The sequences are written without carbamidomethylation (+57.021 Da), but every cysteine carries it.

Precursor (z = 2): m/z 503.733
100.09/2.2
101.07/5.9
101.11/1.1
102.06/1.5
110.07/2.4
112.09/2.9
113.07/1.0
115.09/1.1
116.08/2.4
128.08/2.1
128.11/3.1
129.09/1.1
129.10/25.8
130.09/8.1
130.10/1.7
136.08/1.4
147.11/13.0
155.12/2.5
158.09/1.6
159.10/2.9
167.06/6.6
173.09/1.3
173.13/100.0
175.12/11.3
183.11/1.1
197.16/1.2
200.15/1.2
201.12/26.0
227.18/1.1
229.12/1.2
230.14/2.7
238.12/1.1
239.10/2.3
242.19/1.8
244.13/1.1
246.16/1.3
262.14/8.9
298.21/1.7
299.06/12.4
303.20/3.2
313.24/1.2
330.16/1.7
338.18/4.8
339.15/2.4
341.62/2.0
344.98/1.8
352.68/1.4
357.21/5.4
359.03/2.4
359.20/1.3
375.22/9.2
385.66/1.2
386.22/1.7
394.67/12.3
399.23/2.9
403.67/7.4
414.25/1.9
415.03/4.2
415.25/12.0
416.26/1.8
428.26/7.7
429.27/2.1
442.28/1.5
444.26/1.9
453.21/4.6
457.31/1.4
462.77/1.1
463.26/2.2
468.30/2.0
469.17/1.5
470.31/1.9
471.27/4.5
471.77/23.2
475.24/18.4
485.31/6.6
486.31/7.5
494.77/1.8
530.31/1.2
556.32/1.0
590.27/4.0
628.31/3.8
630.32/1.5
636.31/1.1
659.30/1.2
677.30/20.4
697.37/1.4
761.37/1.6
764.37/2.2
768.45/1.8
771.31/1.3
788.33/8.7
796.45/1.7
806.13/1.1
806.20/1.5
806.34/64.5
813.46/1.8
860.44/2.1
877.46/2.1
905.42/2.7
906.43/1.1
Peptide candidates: {"TVESDHYR": 0.99}
Modifications: none; Molecular formula: C42H63N13O16; Bonds covered: 7 of 7; Residues the ladder does not order: none
Peak labels: 102.06 [imm. E]; 110.07 [imm. H]; 112.09 [imm. R-NH3]; 136.08 [imm. Y]; 158.09 [y1-NH3]; 173.13 [a2]; 175.12 [y1]; 183.11 [b2-H2O]; 201.12 [b2]; 229.12 [int VE]; 330.16 [b3]; 338.18 [y2]; 339.15 [y5++]; 394.67 [y6-H2O++]; 403.67 [y6++]; 453.21 [y7++]; 475.24 [y3]; 590.27 [y4]; 677.30 [y5]; 788.33 [y6-H2O]; 806.34 [y6]; 905.42 [y7]

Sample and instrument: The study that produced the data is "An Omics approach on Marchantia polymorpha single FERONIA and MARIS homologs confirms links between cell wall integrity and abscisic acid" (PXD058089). Sample source (organism): Marchantia polymorpha. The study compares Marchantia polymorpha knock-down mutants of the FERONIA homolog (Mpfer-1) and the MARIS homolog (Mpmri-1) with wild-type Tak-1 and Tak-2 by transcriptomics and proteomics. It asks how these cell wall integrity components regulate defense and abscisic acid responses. Sample conditions: run type: fraction series; material: thallus with rhizoids; pooled conditions: Tak-1, Tak-2, Mpfer-1, Mpmri-1; extract: strong cation exchange fractionation; fraction: SCX fraction 8. The sample was digested using trypsin. Tandem mass spectra were obtained on Q Exactive Plus by means of HCD fragmentation.